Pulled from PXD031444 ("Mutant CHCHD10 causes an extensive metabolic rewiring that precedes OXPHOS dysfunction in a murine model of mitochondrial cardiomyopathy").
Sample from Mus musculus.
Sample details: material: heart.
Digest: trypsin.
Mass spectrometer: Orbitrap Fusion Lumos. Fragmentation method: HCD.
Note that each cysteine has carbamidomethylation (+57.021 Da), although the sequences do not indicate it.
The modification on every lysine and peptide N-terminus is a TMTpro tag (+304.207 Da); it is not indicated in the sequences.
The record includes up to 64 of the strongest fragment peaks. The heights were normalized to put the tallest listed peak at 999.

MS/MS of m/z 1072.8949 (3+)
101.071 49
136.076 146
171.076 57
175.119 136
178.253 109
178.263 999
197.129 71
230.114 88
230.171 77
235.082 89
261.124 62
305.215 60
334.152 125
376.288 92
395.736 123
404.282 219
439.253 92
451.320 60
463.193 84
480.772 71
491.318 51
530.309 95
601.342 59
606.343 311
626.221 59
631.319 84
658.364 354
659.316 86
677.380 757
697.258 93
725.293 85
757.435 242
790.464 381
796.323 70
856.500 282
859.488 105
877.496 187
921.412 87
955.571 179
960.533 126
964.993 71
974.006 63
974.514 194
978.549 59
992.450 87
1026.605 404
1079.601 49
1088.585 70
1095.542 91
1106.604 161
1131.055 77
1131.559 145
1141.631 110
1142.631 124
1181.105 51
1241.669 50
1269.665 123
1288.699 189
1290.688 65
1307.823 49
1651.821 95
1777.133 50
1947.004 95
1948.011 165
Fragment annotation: no ion series assigned
Peptide call: no reliable match